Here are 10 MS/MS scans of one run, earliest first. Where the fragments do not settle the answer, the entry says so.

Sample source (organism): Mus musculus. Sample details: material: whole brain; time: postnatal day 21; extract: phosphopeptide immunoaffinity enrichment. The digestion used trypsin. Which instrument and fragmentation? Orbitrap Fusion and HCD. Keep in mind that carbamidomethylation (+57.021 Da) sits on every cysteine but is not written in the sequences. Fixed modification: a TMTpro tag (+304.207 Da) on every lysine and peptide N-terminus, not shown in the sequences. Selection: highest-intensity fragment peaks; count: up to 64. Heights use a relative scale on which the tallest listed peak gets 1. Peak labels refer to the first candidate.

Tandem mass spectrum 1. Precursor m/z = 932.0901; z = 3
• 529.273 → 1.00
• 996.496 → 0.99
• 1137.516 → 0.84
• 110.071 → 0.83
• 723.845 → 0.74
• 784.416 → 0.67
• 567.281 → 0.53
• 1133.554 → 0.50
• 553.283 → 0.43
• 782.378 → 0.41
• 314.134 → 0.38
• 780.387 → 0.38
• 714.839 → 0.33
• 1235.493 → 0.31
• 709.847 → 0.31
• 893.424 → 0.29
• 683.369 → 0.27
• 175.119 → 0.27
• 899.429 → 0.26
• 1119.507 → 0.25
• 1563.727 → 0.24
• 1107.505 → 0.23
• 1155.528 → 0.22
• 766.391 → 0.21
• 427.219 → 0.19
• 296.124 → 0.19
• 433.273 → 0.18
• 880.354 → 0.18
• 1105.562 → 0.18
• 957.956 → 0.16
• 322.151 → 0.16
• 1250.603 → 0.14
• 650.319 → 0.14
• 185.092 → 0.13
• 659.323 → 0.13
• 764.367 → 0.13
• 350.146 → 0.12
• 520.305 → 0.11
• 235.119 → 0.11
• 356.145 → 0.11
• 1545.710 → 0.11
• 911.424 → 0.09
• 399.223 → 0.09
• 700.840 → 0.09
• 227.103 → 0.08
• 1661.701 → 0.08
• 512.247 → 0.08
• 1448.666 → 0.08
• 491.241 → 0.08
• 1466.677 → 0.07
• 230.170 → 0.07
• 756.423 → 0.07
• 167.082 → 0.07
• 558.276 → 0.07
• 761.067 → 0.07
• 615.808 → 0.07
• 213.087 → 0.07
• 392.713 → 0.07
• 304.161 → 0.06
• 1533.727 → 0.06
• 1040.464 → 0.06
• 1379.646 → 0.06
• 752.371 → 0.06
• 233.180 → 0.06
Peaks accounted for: 110.071 imm H, 167.082 int PS-H2O, 175.119 y1, 185.092 int PS, 213.087 int PD, 227.103 int PE, 235.119 int HP, 296.124 int TPD-H2O, 304.161 y2, 314.134 int TPD, 322.151 int HPS, 350.146 int PDH, 356.145 int PEE, 427.219 int PSEL, 433.273 b1, 512.247 y4-NH3, 520.305 b2, 529.273 y4, 558.276 b7-H2O++, 567.281 b7++, 615.808 b8++, 650.319 b9-H2O++, 659.323 b9++, 683.369 b3, 714.839 b10-H2O++, 723.845 b10++, 756.423 a4, 780.387 b11++, 782.378 y7-H3PO4, 784.416 b4, 880.354 y7, 899.429 p-H3PO4+++, 911.424 y8-H3PO4, 957.956 b14++, 996.496 b6, 1040.464 y9-H3PO4, 1105.562 a7, 1133.554 b7, 1137.516 y10-H3PO4, 1235.493 y10, 1250.603 y11-H3PO4, 1379.646 y12-H3PO4, 1466.677 y13-H3PO4, 1563.727 y14-H3PO4, 1661.701 y14
Sequence: QSYTPDHPSELPEEPSS[+79.9663]PQER
Certainty: 0.90
Alternatives: QSYTPDHPSELPEEPS[+79.9663]SPQER - 0.10
Too few site-determining ions to place the modification firmly.

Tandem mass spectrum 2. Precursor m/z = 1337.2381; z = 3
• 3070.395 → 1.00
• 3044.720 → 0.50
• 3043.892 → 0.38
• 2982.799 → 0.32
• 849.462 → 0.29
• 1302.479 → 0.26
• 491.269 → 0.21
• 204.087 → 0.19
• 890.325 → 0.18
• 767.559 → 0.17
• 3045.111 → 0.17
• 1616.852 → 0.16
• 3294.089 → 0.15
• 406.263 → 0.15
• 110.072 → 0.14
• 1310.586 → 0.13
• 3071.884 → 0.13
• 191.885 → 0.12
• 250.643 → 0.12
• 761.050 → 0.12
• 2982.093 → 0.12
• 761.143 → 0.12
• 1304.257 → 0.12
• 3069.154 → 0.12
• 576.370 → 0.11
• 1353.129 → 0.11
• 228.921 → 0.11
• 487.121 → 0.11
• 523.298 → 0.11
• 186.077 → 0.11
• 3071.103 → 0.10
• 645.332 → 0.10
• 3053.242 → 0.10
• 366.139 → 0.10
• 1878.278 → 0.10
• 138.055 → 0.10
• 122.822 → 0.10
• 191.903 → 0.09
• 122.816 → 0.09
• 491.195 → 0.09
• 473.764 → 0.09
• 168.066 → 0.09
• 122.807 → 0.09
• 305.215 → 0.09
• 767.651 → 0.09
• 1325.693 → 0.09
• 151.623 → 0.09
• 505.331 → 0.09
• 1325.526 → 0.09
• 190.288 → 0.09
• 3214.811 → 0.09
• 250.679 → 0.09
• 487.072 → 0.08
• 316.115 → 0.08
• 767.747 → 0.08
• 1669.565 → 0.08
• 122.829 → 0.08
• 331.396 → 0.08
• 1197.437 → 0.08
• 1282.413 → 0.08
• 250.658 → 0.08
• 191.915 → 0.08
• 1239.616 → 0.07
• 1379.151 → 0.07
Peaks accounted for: 110.072 imm H, 305.215 tag ion, 406.263 b1, 505.331 b2, 576.370 b3, 849.462 b6, 890.325 y6, 1302.479 y10
Sequence: TVATGDPVDEAAALPGHPQDTY[+79.9663]DPEADHECCER picked at isotope +2
Certainty: 0.50
Alternatives: TVATGDPVDEAAALPGHPQDT[+79.9663]YDPEADHECCER picked at isotope +2 - 0.10
Too few site-determining ions to place the modification firmly.

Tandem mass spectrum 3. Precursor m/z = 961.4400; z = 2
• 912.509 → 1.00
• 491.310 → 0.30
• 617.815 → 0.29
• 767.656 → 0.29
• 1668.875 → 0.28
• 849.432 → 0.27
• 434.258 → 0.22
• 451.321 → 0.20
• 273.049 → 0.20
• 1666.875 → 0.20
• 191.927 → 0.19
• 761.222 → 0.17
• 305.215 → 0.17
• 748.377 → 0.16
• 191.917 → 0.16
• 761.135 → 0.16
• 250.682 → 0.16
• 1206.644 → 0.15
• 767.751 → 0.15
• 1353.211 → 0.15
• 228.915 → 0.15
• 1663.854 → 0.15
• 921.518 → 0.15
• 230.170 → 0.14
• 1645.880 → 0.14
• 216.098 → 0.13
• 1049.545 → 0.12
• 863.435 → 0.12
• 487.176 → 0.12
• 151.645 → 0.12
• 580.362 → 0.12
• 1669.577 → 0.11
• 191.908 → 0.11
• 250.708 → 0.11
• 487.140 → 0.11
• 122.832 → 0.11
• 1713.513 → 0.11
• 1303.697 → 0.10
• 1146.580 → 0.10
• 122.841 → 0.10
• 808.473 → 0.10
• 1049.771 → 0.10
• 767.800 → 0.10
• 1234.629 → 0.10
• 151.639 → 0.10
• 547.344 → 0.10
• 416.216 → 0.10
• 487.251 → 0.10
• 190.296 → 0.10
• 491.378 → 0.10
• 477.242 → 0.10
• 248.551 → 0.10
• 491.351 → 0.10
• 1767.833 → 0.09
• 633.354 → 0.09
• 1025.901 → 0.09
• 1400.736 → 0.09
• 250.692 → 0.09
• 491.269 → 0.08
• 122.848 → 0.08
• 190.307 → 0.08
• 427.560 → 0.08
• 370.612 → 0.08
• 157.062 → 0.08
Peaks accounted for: 273.049 y2, 305.215 tag ion, 416.216 y4-H3PO4, 633.354 b3, 748.377 b4, 849.432 b5, 1049.545 b7, 1234.629 b9
Sequence: QAEDTISNASSQLS[+79.9663]S
Certainty: 0.55
Alternatives: QAEDTISNAS[+79.9663]SQLSS - 0.10; QAEDTISNASS[+79.9663]QLSS - 0.10; QAEDTISNASSQLSS[+79.9663] - 0.10
Too few site-determining ions to place the modification firmly.

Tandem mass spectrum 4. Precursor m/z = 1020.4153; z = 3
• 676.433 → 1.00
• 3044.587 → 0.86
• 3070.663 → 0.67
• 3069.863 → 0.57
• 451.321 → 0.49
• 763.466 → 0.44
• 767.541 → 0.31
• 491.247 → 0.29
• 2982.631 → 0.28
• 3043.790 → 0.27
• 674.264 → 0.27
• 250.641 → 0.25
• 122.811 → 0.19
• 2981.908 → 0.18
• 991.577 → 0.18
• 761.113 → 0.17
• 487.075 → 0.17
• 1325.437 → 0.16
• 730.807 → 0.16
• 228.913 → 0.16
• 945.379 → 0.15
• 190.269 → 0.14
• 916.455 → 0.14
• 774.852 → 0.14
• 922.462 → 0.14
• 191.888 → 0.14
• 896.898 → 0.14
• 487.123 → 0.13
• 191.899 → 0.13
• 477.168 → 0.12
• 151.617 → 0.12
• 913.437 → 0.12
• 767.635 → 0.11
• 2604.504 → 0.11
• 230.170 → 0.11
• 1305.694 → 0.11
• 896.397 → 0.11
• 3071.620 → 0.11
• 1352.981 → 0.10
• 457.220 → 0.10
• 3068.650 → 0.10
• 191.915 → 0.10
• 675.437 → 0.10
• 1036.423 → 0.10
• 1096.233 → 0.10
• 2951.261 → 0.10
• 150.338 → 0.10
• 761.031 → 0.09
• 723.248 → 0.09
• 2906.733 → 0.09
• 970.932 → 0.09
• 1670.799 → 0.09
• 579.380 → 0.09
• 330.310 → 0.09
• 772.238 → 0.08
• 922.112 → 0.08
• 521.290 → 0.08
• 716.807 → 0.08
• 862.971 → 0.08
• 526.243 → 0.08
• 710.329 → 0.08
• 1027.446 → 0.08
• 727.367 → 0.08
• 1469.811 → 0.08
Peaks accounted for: 451.321 y1, 457.220 b6-H3PO4++, 521.290 b2, 579.380 y2, 676.433 y3, 727.367 b4-H3PO4, 763.466 y4, 772.238 b10-H3PO4++, 913.437 b6-H3PO4, 991.577 y6, 1305.694 y9
Sequence: SES[+79.9663]HGES[+79.9663]S[+79.9663]S[+79.9663]ELGEQDLSPQK
Certainty: 0.75

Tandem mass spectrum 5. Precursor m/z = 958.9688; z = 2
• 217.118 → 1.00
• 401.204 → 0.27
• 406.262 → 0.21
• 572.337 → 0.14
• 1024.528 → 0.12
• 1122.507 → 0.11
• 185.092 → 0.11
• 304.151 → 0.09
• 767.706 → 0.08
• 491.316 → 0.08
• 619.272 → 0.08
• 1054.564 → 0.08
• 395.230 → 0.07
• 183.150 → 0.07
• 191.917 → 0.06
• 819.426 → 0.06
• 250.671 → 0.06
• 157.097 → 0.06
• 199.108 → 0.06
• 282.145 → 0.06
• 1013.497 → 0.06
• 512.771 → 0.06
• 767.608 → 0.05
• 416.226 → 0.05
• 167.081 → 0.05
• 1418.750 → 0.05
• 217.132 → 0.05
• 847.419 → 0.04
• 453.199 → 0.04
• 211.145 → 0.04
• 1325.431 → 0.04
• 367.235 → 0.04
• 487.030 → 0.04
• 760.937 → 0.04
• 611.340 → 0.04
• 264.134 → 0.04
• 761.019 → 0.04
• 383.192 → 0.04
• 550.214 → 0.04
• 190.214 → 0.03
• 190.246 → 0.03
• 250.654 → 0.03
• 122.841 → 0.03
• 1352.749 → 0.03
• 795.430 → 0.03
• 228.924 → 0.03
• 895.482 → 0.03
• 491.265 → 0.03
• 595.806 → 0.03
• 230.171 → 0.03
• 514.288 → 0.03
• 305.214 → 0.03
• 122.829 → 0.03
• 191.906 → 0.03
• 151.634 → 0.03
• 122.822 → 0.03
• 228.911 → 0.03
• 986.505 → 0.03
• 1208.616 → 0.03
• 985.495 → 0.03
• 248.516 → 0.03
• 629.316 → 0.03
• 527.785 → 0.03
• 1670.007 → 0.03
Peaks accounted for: 157.097 int PS-CO, 167.081 int PS-H2O, 183.150 int PL-CO, 185.092 int PS, 199.108 y2-H2O, 211.145 int PL, 217.118 y2, 264.134 int PSP-H2O, 282.145 int PSP, 304.151 y3, 305.214 tag ion, 383.192 y4-H2O, 395.230 int PSPL, 401.204 y4, 406.262 b1, 453.199 int PPEE, 514.288 y5, 572.337 b3-H3PO4, 611.340 y6, 795.430 y8, 895.482 b6-H3PO4, 1024.528 b7-H3PO4, 1122.507 b7, 1208.616 b9-H3PO4, 1418.750 b11-H3PO4
Sequence: TPS[+79.9663]PPEEPSPLPSPT
Certainty: 0.99

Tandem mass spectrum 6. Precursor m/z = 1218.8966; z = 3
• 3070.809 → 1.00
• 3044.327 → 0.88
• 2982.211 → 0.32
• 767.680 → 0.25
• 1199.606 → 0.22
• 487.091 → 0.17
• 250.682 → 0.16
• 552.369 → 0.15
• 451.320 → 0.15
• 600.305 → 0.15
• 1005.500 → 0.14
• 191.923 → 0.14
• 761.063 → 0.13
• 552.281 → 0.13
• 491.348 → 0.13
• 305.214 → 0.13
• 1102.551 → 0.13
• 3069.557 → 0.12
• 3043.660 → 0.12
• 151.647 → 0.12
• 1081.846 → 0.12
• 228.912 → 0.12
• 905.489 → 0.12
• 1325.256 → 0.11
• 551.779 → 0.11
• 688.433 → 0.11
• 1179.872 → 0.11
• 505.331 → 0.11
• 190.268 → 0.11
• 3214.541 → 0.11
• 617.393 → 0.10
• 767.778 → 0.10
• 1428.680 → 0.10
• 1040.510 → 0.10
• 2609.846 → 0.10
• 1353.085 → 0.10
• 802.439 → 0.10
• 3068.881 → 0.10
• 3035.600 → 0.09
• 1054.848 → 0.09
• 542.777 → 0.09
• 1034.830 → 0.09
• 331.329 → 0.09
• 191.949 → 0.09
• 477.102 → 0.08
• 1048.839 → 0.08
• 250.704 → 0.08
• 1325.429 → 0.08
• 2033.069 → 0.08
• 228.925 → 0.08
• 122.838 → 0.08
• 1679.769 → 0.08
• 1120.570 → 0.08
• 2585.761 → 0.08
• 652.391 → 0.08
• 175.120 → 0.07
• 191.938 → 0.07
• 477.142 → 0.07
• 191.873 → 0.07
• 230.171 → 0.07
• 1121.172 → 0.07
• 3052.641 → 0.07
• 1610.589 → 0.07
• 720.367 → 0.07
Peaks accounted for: 175.120 y1, 305.214 tag ion, 542.777 y11-H2O++, 551.779 y11++, 552.281 y11++ isotope, 600.305 y12++, 617.393 b3, 688.433 b4, 720.367 y7, 905.489 b6, 1005.500 y10, 1102.551 y11, 1120.570 b8, 1199.606 y12
Sequence: AIQAGCSQEEDSVSLQS[+79.9663]LS[+79.9663]PPPSTGSLSNSR picked at isotope +1
Certainty: 0.30
Alternatives: AIQAGCSQEEDSVS[+79.9663]LQSLS[+79.9663]PPPSTGSLSNSR picked at isotope +1 - 0.20; AIQAGCSQEEDS[+79.9663]VSLQSLS[+79.9663]PPPSTGSLSNSR picked at isotope +1 - 0.15; AIQAGCSQEEDSVS[+79.9663]LQS[+79.9663]LSPPPSTGSLSNSR picked at isotope +1 - 0.05
Too few site-determining ions to place the modification firmly.

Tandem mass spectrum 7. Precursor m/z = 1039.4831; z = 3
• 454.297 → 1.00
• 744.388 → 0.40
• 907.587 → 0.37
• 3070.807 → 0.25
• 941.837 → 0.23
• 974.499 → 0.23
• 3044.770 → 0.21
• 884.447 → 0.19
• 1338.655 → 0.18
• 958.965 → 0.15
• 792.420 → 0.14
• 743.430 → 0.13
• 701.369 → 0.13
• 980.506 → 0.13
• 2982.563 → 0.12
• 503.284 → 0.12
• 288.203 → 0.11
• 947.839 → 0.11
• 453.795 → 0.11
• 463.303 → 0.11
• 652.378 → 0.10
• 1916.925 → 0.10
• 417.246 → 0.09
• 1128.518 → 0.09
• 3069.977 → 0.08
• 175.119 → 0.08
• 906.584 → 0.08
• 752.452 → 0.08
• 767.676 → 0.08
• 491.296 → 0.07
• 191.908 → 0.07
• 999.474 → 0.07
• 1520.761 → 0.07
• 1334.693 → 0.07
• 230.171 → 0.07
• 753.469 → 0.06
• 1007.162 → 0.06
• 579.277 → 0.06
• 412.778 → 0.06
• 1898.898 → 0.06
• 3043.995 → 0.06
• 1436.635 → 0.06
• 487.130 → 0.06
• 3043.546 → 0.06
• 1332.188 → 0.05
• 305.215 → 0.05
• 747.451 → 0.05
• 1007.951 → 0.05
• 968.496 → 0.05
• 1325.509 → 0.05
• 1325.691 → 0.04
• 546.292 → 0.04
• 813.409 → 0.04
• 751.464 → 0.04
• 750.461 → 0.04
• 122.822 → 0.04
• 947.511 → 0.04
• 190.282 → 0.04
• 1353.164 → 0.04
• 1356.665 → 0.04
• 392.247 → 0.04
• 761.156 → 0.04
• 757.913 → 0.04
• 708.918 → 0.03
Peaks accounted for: 175.119 y1, 288.203 y2, 305.215 tag ion, 392.247 b1, 412.778 b2++, 417.246 y3, 454.297 b3-H3PO4++, 503.284 b3++, 546.292 y4, 744.388 y6, 813.409 y7-H3PO4, 884.447 y8-H3PO4, 907.587 b3-H3PO4, 999.474 y9-H3PO4, 1128.518 y10-H3PO4, 1338.655 y12-H3PO4, 1436.635 y12
Sequence: SKT[+79.9663]PPSNLS[+79.9663]PIEDAS[+79.9663]PTEELR
Certainty: 0.85
Alternatives: SKT[+79.9663]PPS[+79.9663]NLSPIEDAS[+79.9663]PTEELR - 0.15
Too few site-determining ions to place the modification firmly.

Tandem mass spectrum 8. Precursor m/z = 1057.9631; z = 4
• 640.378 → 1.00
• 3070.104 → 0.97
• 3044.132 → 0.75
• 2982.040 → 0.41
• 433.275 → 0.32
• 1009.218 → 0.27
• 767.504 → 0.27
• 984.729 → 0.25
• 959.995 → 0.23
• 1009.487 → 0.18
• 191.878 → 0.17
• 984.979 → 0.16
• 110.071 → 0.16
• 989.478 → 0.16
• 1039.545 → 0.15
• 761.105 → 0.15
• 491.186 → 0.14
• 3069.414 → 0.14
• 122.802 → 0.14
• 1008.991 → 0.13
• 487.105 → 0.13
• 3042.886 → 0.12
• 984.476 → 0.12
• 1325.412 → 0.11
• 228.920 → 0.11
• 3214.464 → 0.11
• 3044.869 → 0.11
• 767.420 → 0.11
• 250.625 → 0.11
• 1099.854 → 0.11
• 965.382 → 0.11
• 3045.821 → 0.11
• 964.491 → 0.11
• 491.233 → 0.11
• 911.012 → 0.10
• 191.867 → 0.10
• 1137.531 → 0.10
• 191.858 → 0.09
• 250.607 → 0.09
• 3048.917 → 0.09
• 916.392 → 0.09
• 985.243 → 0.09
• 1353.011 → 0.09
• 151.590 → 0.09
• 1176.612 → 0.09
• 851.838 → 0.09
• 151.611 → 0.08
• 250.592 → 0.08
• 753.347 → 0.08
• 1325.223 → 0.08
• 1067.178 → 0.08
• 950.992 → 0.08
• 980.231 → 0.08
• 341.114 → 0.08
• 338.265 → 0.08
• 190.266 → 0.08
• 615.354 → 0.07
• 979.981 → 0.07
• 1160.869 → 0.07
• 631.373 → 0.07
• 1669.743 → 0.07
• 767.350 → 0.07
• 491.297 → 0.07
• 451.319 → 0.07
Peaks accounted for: 110.071 imm H, 433.275 b1, 631.373 b3, 640.378 y6, 965.382 b15-H3PO4++, 1039.545 y11-H3PO4, 1137.531 y11, 1176.612 y12-H3PO4
Sequence: QPTAEGS[+79.9663]GS[+79.9663]DT[+79.9663]HSVESLTAQNLSLHSGTAT[+79.9663]PPLTGR
Certainty: 0.20
Alternatives: QPTAEGS[+79.9663]GS[+79.9663]DTHS[+79.9663]VESLTAQNLSLHSGT[+79.9663]ATPPLTGR - 0.10; QPTAEGS[+79.9663]GS[+79.9663]DT[+79.9663]HSVESLTAQNLSLHS[+79.9663]GTATPPLTGR - 0.05; QPTAEGS[+79.9663]GSDT[+79.9663]HS[+79.9663]VESLTAQNLSLHSGT[+79.9663]ATPPLTGR - 0.05
Too few site-determining ions to place the modification firmly.

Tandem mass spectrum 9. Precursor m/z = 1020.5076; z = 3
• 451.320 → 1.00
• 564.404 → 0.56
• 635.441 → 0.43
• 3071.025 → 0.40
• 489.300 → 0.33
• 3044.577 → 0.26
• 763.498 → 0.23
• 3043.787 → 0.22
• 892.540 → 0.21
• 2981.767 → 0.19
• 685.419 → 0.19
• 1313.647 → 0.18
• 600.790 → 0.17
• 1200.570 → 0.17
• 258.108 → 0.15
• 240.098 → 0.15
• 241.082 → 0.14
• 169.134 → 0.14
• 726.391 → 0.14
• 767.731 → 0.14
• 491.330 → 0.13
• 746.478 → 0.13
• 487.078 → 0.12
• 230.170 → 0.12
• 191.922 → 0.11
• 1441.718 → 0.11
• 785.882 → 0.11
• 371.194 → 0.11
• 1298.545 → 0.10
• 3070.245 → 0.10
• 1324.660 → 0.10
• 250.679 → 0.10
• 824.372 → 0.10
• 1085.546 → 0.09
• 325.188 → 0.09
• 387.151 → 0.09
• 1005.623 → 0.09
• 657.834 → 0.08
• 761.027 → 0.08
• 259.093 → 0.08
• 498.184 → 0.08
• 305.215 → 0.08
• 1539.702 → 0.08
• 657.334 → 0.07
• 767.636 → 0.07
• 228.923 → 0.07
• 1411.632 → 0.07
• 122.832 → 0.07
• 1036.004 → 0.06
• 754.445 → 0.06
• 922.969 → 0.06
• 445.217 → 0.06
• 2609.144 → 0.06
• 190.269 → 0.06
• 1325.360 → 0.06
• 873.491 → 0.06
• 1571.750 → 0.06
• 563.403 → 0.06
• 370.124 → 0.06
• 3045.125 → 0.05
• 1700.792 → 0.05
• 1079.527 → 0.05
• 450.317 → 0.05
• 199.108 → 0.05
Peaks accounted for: 240.098 int QE-H2O, 241.082 int EE-H2O, 258.108 int QE, 259.093 int EE, 305.215 tag ion, 371.194 int LQE, 387.151 int QEE, 451.320 y1, 489.300 b2, 564.404 y2, 635.441 y3, 685.419 b4, 746.478 y4-NH3, 754.445 b5-H3PO4, 763.498 y4, 892.540 y5, 1005.623 y6, 1085.546 b8-H3PO4, 1200.570 b9-H3PO4, 1298.545 b9, 1313.647 b10-H3PO4, 1411.632 b10, 1441.718 b11-H3PO4, 1539.702 b11
Sequence: PSPVS[+79.9663]SEDDLQEEEQLEQAIK
Certainty: 0.60
Alternatives: PSPVSS[+79.9663]EDDLQEEEQLEQAIK - 0.35
Too few site-determining ions to place the modification firmly.

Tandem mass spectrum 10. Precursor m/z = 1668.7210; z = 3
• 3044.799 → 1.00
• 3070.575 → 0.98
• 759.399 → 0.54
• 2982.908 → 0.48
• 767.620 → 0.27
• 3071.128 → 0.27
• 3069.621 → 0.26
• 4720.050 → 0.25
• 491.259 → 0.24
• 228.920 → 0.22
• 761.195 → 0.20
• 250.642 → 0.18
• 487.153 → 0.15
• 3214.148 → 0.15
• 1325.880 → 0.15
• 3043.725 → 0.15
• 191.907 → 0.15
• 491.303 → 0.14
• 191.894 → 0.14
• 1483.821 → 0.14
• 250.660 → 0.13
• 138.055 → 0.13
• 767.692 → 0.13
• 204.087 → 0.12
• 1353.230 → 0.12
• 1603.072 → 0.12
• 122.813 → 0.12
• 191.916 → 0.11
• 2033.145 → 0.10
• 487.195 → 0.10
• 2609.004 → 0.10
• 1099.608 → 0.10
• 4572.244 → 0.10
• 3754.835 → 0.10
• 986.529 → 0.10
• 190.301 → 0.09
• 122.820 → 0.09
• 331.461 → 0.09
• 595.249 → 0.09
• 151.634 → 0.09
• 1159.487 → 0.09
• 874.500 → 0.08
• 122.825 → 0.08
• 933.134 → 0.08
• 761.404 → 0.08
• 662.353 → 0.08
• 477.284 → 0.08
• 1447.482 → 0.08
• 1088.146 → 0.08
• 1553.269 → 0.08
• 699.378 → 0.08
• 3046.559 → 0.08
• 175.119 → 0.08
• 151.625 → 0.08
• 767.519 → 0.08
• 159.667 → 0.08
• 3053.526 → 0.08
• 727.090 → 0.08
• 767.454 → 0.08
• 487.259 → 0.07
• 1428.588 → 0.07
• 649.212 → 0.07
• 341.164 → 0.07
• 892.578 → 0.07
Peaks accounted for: 175.119 y1, 662.353 y6, 699.378 b7++, 759.399 y7, 986.529 y9, 1099.608 y10, 1483.821 y14
Sequence: GEKDETEYEYS[+79.9663]GSEEEEEENDS[+79.9663]GEPSSILNLPGESTLR picked at isotope +1
Certainty: 0.10
Alternatives: GEKDETEY[+79.9663]EYSGSEEEEEENDS[+79.9663]GEPSSILNLPGESTLR picked at isotope +1 - 0.10; GEKDETEYEYSGS[+79.9663]EEEEEENDS[+79.9663]GEPSSILNLPGESTLR picked at isotope +1 - 0.05; GEKDETEY[+79.9663]EYS[+79.9663]GSEEEEEENDSGEPSSILNLPGESTLR picked at isotope +1 - 0.05
Too few site-determining ions to place the modification firmly.